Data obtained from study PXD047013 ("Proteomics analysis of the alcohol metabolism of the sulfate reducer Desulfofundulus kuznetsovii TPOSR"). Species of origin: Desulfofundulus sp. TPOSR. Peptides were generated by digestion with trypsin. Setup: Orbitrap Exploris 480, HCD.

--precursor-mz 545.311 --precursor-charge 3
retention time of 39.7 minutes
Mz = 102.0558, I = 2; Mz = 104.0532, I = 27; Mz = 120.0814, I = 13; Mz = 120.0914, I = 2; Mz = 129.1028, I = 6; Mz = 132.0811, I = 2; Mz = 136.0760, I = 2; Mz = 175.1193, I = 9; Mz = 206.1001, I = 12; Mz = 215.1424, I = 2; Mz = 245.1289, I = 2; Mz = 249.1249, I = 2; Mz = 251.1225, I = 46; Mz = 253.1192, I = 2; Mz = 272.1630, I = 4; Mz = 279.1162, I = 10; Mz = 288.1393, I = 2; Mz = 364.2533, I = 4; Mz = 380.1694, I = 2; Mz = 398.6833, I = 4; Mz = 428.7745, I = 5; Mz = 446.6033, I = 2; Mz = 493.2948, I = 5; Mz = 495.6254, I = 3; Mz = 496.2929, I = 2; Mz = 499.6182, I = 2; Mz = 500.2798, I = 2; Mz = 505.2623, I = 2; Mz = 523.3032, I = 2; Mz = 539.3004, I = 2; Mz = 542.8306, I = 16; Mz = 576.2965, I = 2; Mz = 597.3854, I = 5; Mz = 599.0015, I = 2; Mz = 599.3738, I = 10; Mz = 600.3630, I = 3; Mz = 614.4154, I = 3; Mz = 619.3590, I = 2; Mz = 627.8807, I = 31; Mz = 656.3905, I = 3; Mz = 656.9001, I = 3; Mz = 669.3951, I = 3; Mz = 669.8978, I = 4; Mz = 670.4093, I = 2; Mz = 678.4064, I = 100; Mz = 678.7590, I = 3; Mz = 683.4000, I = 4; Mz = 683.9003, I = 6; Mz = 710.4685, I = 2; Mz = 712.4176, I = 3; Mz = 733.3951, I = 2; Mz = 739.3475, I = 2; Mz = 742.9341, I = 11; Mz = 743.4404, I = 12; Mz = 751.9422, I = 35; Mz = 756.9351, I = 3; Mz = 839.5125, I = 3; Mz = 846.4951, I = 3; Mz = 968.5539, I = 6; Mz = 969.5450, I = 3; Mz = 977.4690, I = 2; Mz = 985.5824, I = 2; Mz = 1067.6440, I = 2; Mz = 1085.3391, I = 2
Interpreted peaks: y1 = 175.1193 | y5 = 614.4154 | y6++ = 364.2533 | y7++ = 428.7745 | y8 = 985.5824 | y8++ = 493.2948 | y9++ = 542.8306 | y10++ = 599.3738 | y11++ = 627.8807 | y12++ = 678.4064 | y13++ = 751.9422 | b2 = 279.1162 | b3 = 380.1694 | y5-NH3 = 597.3854 | y6-NH3 = 710.4685 | y7-NH3 = 839.5125 | y8-NH3 = 968.5539 | y12-H2O++ = 669.3951 | y12-NH3++ = 669.8978 | y13-H2O++ = 742.9341 | a2 = 251.1225 | precursor-H2O+++ = 539.3004 | internal FT = 249.1249 | internal TGL = 272.1630 | imm E = 102.0558 | imm M = 104.0532 | imm F = 120.0814 | y13-H2O++ 13C = 743.4404
Best candidate: MFTGLVEEIGILRR
Confidence: 99%
Alternatives: none found
PTMs: none
Calculated mass: 1632.9021 Da
Matched intensity: 78%
Backbone bonds with an ion: 10 of 13
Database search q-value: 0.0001
Residues whose order the peaks leave open: G10-R13